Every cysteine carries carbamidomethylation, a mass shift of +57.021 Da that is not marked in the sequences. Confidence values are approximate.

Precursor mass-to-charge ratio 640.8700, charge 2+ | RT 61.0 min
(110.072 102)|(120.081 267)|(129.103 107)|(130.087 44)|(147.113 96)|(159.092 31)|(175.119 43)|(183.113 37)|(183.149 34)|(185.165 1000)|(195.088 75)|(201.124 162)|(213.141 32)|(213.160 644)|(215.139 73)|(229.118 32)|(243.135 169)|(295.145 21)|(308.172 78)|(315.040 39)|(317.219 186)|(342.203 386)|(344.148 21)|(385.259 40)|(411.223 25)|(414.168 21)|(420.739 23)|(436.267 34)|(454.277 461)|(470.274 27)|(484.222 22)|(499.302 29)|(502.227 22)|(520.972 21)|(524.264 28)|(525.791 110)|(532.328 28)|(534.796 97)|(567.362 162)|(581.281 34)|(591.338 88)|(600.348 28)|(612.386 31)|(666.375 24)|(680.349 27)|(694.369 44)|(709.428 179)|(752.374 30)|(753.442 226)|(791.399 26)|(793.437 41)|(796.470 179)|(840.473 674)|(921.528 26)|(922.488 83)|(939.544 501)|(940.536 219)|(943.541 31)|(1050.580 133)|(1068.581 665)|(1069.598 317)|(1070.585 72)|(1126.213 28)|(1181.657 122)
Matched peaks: [(147.113, "y1"), (317.219, "y3"), (454.277, "y4"), (567.362, "y5"), (753.442, "y6"), (840.473, "y7"), (420.739, "y7(2+)"), (939.544, "y8"), (470.274, "y8(2+)"), (1068.581, "y9"), (534.796, "y9(2+)"), (1181.657, "y10"), (591.338, "y10(2+)"), (213.160, "b2"), (342.203, "b3"), (129.103, "y1-H2O"), (130.087, "y1-NH3"), (436.267, "y4-H2O"), (921.528, "y8-H2O"), (1050.580, "y9-H2O"), (525.791, "y9-H2O(2+)"), (185.165, "a2"), (195.088, "int HG"), (201.124, "int EV-CO"), (215.139, "int LE-CO"), (229.118, "int EV"), (243.135, "int LE"), (308.172, "int LHG"), (502.227, "int EVSW"), (524.264, "int SWLH"), (110.072, "imm H"), (159.092, "imm W")]
Interpretation: VLEVSWLHGLK
Probability: 99%
Modifications: none | Source protein: Leucine-rich alpha-2-glycoprotein (LRG1, P02750) | Protein positions: 154-164 | Species: Homo sapiens | Precursor neutral mass: 1279.725 Da

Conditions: In terms of species, the sample is from Homo sapiens. Tandem mass spectra were obtained by HCD.